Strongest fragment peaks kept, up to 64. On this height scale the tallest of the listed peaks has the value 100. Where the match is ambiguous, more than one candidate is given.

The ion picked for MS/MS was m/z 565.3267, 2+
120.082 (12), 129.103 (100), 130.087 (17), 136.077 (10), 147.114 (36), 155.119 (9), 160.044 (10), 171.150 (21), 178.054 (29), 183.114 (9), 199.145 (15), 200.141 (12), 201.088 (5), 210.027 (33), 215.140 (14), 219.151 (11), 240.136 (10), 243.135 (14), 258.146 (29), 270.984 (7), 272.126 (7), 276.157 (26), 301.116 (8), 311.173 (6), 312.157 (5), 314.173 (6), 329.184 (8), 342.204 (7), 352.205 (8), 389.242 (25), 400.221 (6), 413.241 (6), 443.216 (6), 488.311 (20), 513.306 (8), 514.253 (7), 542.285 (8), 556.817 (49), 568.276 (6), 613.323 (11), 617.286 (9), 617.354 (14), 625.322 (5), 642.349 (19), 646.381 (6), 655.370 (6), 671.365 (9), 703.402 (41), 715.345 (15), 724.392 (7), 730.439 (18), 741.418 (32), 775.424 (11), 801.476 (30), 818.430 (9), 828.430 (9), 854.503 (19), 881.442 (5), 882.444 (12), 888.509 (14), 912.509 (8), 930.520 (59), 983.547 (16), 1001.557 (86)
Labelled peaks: y1 = 147.11, y2 = 276.16, y3 = 389.24, y4 = 488.31, y5 = 617.35, y6 = 730.44, y7 = 801.48, y8 = 930.52, y9 = 1001.56, b2 = 200.14, b3 = 329.18, b4 = 400.22, b5 = 513.31, b6 = 642.35, b7 = 741.42, b8 = 854.50, b9 = 983.55, y1-H2O = 129.10, y1-NH3 = 130.09, y2-H2O = 258.15, y8-H2O = 912.51, b2-NH3 = 183.11, b3-H2O = 311.17, b3-NH3 = 312.16, b6-NH3 = 625.32, b7-NH3 = 724.39, precursor-NH3++ = 556.82, internal-AE = 201.09, internal-LE-CO = 215.14, internal-LE = 243.14, internal-AEA = 272.13, internal-EAL = 314.17, internal-LEV = 342.20, internal-ALEV = 413.24, internal-EALE = 443.22
Proposed sequence: KAEALEVLEK (0.99)
Modifications: none
Elemental formula: C50H88N12O17
Calculated mass: 1128.6390 Da
Backbone bonds with an ion: 9 of 9
Order not shown by the fragments: none

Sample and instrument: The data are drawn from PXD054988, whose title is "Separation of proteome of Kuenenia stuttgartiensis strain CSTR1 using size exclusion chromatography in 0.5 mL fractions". Sample from Candidatus Kuenenia stuttgartensis. Cell extract of the anammox bacterium Kuenenia stuttgartiensis strain CSTR1 was separated by size exclusion chromatography into 0.5 mL fractions. Each fraction and the crude extract were analysed by shotgun proteomics to map protein elution profiles. Conditions of this sample: run type: fraction series; strain: CSTR1; material: cell extract; extract: size exclusion fraction F4 (0.5 mL); fraction: F4. The digestion used trypsin. Instrument: Orbitrap Fusion (fragmentation by HCD).